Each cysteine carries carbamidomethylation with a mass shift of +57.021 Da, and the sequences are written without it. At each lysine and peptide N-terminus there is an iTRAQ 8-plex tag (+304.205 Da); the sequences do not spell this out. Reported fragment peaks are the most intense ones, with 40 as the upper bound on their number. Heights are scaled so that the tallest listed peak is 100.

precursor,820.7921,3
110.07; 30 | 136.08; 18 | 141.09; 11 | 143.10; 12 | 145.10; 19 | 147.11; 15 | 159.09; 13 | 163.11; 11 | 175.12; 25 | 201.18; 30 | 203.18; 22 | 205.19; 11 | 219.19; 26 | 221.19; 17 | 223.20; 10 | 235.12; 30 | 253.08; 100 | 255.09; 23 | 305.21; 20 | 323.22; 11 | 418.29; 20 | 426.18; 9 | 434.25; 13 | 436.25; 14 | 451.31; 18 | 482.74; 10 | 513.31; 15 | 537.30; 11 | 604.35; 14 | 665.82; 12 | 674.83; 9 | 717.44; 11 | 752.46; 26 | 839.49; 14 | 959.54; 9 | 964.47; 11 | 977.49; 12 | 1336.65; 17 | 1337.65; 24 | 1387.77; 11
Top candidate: EGLLNQVLTDPHSPGKF - 0.90
Modified residues: only the fixed ones
Theoretical neutral mass: 2459.3634 Da
Bond coverage: 7 of 16
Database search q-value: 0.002
Protein: Endothelin-converting enzyme 1 (C7M84_021305, A0A3R7LPK0)
Organism: Penaeus vannamei
Neutral mass: 2459.354 Da
Peptide ends: one end was not made by the enzyme
Stretches of unproven order: G2-L3, N5-Q6, V7-D10, P11-H12, P14-F17
Fragment matches:
  110.07 Imm-H
  434.25 b1+
  537.30 y7++
  604.35 b3+
  717.44 b4+
  752.46 y4+
  839.49 y5+
  959.54 b6+
  1387.77 b10+

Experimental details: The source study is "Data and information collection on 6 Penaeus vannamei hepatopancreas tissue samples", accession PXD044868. This one is from Penaeus vannamei. Shrimp (Penaeus vannamei) were injected with dsRNA against interferon regulatory factor (PvIRF) or control EGFP dsRNA, then infected with white spot syndrome virus 12 h later. Hepatopancreas was collected 12 h after infection, pooled into three subgroups per group, and profiled by iTRAQ quantitative proteomics. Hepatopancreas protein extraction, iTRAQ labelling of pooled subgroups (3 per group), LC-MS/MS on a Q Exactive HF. Sample details: material: hepatopancreas; treatment: white spot syndrome virus infection; time: 12 h post infection. Protease: trypsin. The experiment used Q Exactive HF as its mass spectrometer.